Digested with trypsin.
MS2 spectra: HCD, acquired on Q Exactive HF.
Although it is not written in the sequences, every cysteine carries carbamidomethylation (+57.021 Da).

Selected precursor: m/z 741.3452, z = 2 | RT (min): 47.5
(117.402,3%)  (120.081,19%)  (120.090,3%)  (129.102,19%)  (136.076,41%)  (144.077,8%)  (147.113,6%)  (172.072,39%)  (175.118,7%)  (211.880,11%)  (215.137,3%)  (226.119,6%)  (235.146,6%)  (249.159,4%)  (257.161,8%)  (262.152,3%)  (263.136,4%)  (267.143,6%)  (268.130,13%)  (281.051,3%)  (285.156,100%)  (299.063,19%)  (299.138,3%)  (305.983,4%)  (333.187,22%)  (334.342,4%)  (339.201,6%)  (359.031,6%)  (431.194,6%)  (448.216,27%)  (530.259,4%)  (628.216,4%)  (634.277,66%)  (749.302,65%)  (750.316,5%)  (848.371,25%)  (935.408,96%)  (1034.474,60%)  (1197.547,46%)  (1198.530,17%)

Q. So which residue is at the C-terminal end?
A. That is arginine (R).

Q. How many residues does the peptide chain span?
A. Peptide length = 14 residues.

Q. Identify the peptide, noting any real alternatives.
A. NGLYVSVN[Deamidated]GEDASR
Probability correct: 99%

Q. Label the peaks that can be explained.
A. {"Y immonium": 136.08, "a2": 144.08, "b2": 172.07, "y1": 175.12, "int(YV-CO)": 235.15, "a3": 257.16, "y2": 262.15, "int(YV)": 263.14, "b3-H2O": 267.14, "b3-NH3": 268.13, "b3": 285.16, "y3": 333.19, "b4-NH3": 431.19, "b4": 448.22, "b5-NH3": 530.26, "y6": 634.28, "y7": 749.30, "y8": 848.37, "y9": 935.41, "b10": 1034.47, "y11": 1197.55}

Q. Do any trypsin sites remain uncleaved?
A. None present.

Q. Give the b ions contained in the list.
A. b2, b3, b4 and b10.

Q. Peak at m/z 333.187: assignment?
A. The ion y3 gives the peak at m/z 333.187; it corresponds to the last 3 residues (ASR), charge 1+.

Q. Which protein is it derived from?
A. Trans-homoaconitate synthase (aksA, Q18A29), residues 135 to 148.